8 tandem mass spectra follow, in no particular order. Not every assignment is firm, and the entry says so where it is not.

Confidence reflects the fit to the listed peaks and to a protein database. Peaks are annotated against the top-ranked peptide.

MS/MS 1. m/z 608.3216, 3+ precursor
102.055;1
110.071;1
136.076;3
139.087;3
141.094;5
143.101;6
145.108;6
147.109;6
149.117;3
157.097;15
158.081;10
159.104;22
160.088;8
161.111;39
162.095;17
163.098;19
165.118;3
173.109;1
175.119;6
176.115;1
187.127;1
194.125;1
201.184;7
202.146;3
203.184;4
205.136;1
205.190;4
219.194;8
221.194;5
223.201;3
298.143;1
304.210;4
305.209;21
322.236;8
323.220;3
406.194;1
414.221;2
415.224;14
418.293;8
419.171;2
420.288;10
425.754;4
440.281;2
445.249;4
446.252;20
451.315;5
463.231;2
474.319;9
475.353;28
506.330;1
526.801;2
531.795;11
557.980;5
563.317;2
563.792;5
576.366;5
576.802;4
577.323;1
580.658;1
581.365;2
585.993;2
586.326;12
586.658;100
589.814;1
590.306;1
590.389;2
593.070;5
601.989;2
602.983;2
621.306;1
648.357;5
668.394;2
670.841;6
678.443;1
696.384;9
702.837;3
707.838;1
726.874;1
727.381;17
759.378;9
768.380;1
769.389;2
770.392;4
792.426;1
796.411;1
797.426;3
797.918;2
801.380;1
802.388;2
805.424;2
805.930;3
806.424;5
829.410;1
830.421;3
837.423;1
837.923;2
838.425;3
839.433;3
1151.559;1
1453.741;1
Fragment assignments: [(102.06, "imm. E"), (136.08, "imm. Y"), (175.12, "y1"), (304.21, "y2^2+"), (305.21, "cleaved tag"), (418.29, "b1"), (425.75, "y4^2+"), (531.80, "y6-64^2+"), (563.79, "y6^2+"), (586.66, "precursor-64^3+"), (590.39, "y2-17"), (601.99, "precursor-18^3+"), (621.31, "y7^2+"), (668.39, "a3"), (670.84, "y8-64^2+"), (696.38, "b3"), (702.84, "y8^2+")]
Likeliest peptide: (itraq8)-LYDM(ox)ENEK(itraq8)R via the M+1 peak 65%

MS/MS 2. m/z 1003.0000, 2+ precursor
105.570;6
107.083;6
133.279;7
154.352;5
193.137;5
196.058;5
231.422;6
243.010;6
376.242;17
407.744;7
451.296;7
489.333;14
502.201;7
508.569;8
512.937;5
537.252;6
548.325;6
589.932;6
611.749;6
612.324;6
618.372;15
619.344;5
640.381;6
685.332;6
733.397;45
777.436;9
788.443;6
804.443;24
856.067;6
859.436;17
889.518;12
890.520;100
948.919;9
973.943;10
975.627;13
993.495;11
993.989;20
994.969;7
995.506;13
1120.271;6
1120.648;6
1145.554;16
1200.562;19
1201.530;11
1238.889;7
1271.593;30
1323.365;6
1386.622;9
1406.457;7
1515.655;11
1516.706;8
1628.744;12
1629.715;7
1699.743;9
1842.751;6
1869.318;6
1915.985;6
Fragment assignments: [(376.24, "b1"), (489.33, "b2"), (618.37, "b3"), (733.40, "b4"), (804.44, "b5"), (859.44, "y7"), (993.50, "precursor-18^2+"), (993.99, "precursor-17^2+"), (1145.55, "b8"), (1200.56, "y10"), (1271.59, "y11"), (1386.62, "y12"), (1515.66, "y13"), (1628.74, "y14")]
Likeliest peptide: (itraq8)-AIEDAPEDNELAAWR via the M+1 peak 90%

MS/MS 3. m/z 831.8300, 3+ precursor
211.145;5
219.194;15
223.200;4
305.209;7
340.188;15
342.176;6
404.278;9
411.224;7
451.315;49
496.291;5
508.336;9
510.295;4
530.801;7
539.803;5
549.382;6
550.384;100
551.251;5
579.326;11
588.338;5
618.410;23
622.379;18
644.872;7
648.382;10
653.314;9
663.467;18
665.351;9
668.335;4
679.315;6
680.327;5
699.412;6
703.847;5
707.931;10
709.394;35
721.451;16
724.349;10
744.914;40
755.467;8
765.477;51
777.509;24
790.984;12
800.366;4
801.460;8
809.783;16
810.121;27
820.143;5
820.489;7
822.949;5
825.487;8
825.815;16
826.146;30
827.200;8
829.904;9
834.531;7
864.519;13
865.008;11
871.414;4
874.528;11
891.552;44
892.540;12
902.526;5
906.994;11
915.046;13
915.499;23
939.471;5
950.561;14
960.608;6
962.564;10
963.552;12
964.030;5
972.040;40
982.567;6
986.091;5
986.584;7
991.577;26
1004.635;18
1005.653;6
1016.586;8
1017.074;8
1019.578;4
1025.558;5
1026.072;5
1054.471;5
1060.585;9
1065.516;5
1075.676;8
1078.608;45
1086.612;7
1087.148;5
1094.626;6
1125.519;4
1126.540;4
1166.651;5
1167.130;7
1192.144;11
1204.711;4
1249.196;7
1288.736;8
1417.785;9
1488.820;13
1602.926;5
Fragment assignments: [(211.15, "internal PL"), (305.21, "cleaved tag"), (340.19, "internal PLE"), (342.18, "internal LNN"), (404.28, "b1"), (411.22, "internal PLEA"), (451.32, "y1"), (550.38, "y2"), (618.41, "b3"), (653.31, "internal PESPLE"), (663.47, "y3"), (699.41, "y10-17^2+"), (707.93, "y10^2+"), (765.48, "b4"), (777.51, "y4"), (825.49, "precursor-18^3+"), (825.82, "precursor-17^3+"), (826.15, "precursor-17^3+ isotope"), (874.53, "y5-17"), (891.55, "y5"), (991.58, "b6"), (1004.64, "y6"), (1060.59, "b7-18"), (1075.68, "y7"), (1078.61, "b7"), (1204.71, "y8"), (1288.74, "b9"), (1417.79, "b10"), (1488.82, "b11")]
Likeliest peptide: (itraq8)-VTIFPESPLEALNNIVK(itraq8) via the M+1 peak 99%

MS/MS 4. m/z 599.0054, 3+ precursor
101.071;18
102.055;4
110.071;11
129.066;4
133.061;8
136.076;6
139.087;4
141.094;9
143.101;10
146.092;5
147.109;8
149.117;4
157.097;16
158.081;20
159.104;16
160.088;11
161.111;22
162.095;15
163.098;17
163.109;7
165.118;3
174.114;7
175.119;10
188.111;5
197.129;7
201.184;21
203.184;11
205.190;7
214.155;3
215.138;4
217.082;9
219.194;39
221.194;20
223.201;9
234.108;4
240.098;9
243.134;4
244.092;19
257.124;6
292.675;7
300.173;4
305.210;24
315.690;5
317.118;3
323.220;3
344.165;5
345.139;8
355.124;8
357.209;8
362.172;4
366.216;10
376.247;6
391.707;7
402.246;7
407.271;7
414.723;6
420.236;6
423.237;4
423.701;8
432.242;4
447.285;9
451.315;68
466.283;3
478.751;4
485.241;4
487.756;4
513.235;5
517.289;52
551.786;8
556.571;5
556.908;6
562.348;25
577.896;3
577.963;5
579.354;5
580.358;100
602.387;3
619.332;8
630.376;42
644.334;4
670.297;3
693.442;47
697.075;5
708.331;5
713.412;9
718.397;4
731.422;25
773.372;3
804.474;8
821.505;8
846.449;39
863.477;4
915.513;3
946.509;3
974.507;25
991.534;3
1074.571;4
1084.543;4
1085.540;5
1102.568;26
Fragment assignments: [(101.07, "imm. Q"), (102.06, "imm. E"), (197.13, "internal LT-18"), (215.14, "internal LT"), (217.08, "internal TD"), (243.13, "internal IE"), (244.09, "internal DQ"), (257.12, "internal QQ"), (305.21, "cleaved tag"), (345.14, "internal TDQ"), (402.25, "y4-18^2+"), (451.32, "y1"), (466.28, "y5-18^2+"), (517.29, "b2"), (562.35, "y2-18"), (580.36, "y2"), (602.39, "a3"), (630.38, "b3"), (693.44, "y3"), (713.41, "b4-18"), (731.42, "b4"), (804.47, "y4-17"), (821.51, "y4"), (846.45, "b5"), (946.51, "a6"), (974.51, "b6"), (1074.57, "a7"), (1084.54, "b7-18"), (1085.54, "b7-17"), (1102.57, "b7")]
Likeliest peptide: (itraq8)-PDLTDQQIEK(itraq8) 99%

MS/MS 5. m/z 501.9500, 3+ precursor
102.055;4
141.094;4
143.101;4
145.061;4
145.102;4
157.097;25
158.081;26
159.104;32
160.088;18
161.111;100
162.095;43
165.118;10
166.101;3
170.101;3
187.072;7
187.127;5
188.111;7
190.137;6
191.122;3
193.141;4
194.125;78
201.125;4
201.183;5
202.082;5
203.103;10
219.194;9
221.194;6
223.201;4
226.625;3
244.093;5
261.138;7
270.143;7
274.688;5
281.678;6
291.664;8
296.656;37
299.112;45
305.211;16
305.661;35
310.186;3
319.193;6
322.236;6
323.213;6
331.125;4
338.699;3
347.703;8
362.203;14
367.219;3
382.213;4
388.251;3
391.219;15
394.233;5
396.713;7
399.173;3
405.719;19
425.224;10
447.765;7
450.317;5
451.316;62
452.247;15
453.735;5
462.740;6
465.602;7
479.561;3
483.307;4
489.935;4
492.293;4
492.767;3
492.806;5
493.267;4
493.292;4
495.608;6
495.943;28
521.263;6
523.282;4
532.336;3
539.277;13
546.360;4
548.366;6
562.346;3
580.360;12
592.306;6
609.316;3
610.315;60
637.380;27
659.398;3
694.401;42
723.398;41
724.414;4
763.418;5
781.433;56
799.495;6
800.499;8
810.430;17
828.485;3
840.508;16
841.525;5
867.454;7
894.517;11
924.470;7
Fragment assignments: [(202.08, "internal SGG"), (244.09, "internal GGQ(deam)"), (305.21, "cleaved tag"), (319.19, "y3^2+"), (331.13, "internal SGGQ(deam)"), (347.70, "y4^2+"), (382.21, "y5-18^2+"), (391.22, "y5^2+"), (447.77, "y6^2+"), (451.32, "y1"), (452.25, "b1"), (495.94, "precursor-18^3+"), (521.26, "b2-18"), (539.28, "b2"), (562.35, "y2-18"), (580.36, "y2"), (592.31, "b3-18"), (610.32, "b3"), (637.38, "y3"), (659.40, "b4-64"), (694.40, "y4"), (723.40, "b4"), (763.42, "y5-18"), (781.43, "y5"), (810.43, "b5"), (867.45, "b6"), (894.52, "y6"), (924.47, "b7")]
Likeliest peptide: (itraq8)-M(ox)SALSGGQ(deam)K(itraq8) 99%

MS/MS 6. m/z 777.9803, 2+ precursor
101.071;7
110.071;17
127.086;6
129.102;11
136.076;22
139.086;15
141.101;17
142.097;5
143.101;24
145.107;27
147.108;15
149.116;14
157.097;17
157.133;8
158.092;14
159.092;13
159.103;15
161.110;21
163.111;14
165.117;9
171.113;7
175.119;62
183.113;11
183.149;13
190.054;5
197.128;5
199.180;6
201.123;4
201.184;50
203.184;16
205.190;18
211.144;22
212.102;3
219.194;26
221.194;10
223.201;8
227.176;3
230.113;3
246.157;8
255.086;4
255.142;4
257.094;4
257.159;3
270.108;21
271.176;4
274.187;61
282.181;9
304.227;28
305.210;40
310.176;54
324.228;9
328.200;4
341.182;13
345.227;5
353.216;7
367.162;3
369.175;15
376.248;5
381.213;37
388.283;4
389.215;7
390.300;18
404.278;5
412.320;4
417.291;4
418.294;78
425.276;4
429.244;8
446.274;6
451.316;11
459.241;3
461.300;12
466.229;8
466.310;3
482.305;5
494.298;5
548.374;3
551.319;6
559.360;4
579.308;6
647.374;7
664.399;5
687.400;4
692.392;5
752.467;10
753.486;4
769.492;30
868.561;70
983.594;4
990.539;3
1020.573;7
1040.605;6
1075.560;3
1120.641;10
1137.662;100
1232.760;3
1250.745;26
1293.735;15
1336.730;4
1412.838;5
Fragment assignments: [(158.09, "y1-17"), (175.12, "y1"), (270.11, "internal PGN(deam)"), (271.18, "y2-17"), (305.21, "cleaved tag"), (324.23, "internal PLI"), (328.20, "y3-17"), (345.23, "y3"), (369.18, "internal PGN(deam)V"), (376.25, "y7-18^2+"), (390.30, "a1"), (418.29, "b1"), (425.28, "internal PLIT"), (429.24, "y4-17"), (446.27, "y4"), (466.23, "internal PGN(deam)VP"), (559.36, "y5"), (687.40, "b4"), (752.47, "y7-17"), (769.49, "y7"), (868.56, "y8"), (983.59, "y9"), (1040.61, "y10"), (1120.64, "y11-17"), (1137.66, "y11"), (1250.75, "b10-17")]
Likeliest peptide: (itraq8)-LPGN(deam)VPLITGLR 99%

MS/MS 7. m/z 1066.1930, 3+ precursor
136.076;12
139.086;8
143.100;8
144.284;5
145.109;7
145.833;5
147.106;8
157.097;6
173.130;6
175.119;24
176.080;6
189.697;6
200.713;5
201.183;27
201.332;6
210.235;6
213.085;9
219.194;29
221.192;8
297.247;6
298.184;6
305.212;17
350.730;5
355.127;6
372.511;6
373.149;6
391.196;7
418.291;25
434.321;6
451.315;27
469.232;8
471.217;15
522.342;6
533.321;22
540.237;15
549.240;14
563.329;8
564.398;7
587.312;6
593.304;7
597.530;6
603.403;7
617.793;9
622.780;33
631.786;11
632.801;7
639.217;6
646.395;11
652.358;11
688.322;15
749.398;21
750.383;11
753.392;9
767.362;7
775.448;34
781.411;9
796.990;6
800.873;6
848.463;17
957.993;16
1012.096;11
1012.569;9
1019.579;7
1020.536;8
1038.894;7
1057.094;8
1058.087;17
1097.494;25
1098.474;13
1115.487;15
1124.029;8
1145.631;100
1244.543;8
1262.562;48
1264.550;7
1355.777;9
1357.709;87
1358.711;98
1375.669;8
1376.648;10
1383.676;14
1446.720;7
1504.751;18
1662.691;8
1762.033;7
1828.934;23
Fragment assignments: [(175.12, "y1"), (305.21, "cleaved tag"), (563.33, "y5"), (652.36, "b3"), (749.40, "y7"), (781.41, "b4"), (848.46, "y8"), (1097.49, "b7-18"), (1115.49, "b7"), (1145.63, "y11"), (1244.54, "b8-18"), (1262.56, "b8"), (1357.71, "y13"), (1358.71, "y13 isotope"), (1375.67, "b9"), (1504.75, "y14")]
Likeliest peptide: (itraq8)-SLM(ox)EC(cam)SSFIASSAFPDPSIVGEGFLAR via the M+1 peak 90%

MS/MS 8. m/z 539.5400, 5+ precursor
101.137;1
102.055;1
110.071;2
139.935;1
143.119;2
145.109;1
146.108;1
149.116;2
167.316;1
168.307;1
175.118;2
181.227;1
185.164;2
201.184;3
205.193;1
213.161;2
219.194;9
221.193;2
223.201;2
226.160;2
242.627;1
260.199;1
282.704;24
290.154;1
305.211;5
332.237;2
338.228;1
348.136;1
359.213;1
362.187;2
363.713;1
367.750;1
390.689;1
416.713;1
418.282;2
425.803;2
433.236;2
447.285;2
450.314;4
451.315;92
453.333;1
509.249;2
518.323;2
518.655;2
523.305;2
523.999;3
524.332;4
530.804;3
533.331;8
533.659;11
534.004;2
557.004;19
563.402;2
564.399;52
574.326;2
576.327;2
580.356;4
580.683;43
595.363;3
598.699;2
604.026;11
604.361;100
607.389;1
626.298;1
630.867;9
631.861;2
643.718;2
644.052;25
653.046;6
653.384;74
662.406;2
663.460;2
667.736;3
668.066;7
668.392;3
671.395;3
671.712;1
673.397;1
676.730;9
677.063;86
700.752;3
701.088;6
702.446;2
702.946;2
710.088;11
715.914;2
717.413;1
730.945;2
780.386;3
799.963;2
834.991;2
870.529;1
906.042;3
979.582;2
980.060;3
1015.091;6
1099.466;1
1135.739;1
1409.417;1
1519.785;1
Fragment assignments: [(110.07, "imm. H"), (185.16, "internal VL-28"), (213.16, "internal VL"), (226.16, "y1^2+"), (282.70, "y2^2+"), (305.21, "cleaved tag"), (332.24, "y3^2+"), (425.80, "b2^2+"), (451.32, "y1"), (524.33, "b4-18^2+"), (533.33, "b9^3+"), (557.00, "b10^3+"), (564.40, "y2"), (580.68, "b11^3+"), (604.36, "b12^3+"), (653.38, "b13^3+"), (663.46, "y3"), (677.06, "b14^3+"), (702.45, "b7^2+"), (702.95, "b7^2+ isotope"), (710.09, "b15^3+"), (730.95, "b8^2+"), (834.99, "b10^2+"), (870.53, "b11^2+"), (906.04, "b12^2+"), (979.58, "b13^2+"), (1015.09, "b14^2+")]
Likeliest peptide: (itraq8)-K(itraq8)LSQPLQGHAAAFAVLK(itraq8) via the M+2 peak 90%

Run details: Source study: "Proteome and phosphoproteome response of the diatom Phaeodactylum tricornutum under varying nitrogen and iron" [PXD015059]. Derived from Phaeodactylum tricornutum. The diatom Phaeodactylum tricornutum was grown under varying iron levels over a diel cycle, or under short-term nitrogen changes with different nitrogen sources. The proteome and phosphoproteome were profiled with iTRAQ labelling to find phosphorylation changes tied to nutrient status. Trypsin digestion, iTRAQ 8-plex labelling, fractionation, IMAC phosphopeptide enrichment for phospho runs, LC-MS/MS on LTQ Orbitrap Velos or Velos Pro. Proteolysis: trypsin. Acquisition instrument: LTQ Orbitrap Velos.